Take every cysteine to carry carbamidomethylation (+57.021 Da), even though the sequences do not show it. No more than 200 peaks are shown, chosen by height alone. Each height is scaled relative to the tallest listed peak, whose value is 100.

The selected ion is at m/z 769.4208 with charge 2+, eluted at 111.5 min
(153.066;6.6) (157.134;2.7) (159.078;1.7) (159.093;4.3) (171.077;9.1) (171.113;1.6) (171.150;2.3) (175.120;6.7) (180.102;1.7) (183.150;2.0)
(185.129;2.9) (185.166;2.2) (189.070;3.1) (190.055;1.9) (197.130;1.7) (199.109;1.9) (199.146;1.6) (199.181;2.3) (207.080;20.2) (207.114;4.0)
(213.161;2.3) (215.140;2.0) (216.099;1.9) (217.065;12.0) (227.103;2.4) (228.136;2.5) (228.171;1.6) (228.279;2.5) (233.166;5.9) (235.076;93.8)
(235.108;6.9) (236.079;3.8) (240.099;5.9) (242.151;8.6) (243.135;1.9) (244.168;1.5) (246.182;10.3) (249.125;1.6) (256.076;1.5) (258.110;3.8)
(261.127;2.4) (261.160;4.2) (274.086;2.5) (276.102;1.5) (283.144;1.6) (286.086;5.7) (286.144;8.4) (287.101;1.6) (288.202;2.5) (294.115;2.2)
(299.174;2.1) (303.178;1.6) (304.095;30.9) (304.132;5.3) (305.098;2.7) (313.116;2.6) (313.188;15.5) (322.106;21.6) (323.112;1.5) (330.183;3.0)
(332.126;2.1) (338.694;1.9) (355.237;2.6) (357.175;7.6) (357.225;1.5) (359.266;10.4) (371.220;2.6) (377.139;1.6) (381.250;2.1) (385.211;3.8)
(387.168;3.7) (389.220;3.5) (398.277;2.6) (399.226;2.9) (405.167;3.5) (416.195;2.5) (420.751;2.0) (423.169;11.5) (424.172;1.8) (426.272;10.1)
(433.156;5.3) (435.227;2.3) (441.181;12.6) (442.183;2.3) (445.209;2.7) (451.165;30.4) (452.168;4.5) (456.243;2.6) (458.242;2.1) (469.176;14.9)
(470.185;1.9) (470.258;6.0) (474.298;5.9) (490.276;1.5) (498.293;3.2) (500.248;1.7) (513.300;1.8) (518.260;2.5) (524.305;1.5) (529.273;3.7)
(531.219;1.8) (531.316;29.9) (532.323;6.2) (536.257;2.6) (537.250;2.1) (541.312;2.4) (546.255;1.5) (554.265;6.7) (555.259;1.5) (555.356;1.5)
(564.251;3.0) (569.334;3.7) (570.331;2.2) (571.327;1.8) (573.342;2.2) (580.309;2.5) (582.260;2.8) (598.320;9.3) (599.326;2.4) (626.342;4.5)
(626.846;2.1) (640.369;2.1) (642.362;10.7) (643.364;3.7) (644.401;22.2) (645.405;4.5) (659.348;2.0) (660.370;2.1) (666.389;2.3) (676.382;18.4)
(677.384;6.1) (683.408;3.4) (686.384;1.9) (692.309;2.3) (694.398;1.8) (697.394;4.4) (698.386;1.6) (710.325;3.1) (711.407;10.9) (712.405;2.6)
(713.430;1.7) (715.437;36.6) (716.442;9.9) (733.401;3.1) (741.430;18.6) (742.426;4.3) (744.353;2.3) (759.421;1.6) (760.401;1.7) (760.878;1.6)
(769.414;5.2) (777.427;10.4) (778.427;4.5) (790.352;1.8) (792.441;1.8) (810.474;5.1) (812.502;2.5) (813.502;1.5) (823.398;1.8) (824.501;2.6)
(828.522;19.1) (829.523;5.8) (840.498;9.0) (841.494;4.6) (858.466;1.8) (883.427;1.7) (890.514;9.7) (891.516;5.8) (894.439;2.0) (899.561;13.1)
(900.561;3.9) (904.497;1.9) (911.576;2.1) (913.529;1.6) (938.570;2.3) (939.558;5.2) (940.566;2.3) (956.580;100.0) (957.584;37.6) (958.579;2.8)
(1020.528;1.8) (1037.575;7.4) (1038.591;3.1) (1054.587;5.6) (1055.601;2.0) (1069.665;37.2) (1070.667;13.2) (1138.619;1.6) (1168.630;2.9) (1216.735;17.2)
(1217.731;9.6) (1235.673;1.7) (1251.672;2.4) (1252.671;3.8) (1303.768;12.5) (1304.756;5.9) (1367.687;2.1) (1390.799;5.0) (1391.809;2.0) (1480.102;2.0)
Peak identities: y2 +VK 246.182 | y3 +L 359.266 | y4 +D 474.298 | y5 +G 531.316 | y6 +I 644.401 | y7 +A 715.437 | y8 +I 828.522 | y9 +A 899.561 | y10 +G 956.580 | y11 +I 1069.665 | y12 +F 1216.735 | y13 +S 1303.768 | y14 +S 1390.799 | b2 +M(+15.99)S 235.076 | b3 +S 322.106 | b4 +F 469.176 | b5 +I 582.260 | b7 +GA 710.325 | b8 +I 823.398 | b9 +A 894.439 | y2-18 228.171 | y5-18 513.300 | y10-18 938.570 | y10-17 939.558 | b2-64 171.077 | b2-18 217.065 | b3-64 258.110 | b3-18 304.095 | b4-18 451.165 | b5-64 518.260 | b5-18 564.251 | b7-18 692.309 | a2 207.080 | a3 294.115 | a4 441.181 | a5 554.265 | int(AI-28) 157.134 | int(IG) 171.113 | int(AI) 185.129 | int(LV-28) 185.166 | int(SF-28) 207.114 | int(LV) 213.161 | int(FI-28) 233.166 | int(SF) 235.108 | int(IGA) 242.151 | int(FI) 261.160 | int(GAIA) 313.188 | int(IGAI) 355.237 | int(GDLV) 385.211 | int(FIGA) 389.220 | int(IGDL) 399.226 | int(SSFI) 435.227 | b2 iso1 236.079 | b3-18 iso1 305.098 | b3 iso1 323.112 | a4 iso1 442.183 | b4-18 iso1 452.168 | y5 iso1 532.323 | y6 iso1 645.405 | y7 iso1 716.442 | y8 iso1 829.523 | y9 iso1 900.561 | y10-17 iso1 940.566 | y10 iso1 957.584 | y10 iso2 958.579 | y11 iso1 1070.667 | y12 iso1 1217.731 | y14 iso1 1391.809
Possible sequences: {"M(+15.99)SSFIGAIAIGDLVK": 0.99}
Matched intensity: 63%; Cleavages seen: 13 of 14; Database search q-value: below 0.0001; From protein: T-complex protein 1 subunit beta (Q2F6C2); Protein's organism: Bombyx mori; Neutral mass: 1536.827 Da; Order taken from the database: V14-K15

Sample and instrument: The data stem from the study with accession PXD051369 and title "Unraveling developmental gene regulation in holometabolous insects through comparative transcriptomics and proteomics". Derived from Bombyx mori. Sample details: material: whole animal; time: pupa, day 3 post-pupation; stage: pupa. Proteolysis was carried out with trypsin. Instrument: Orbitrap Exploris 480, HCD.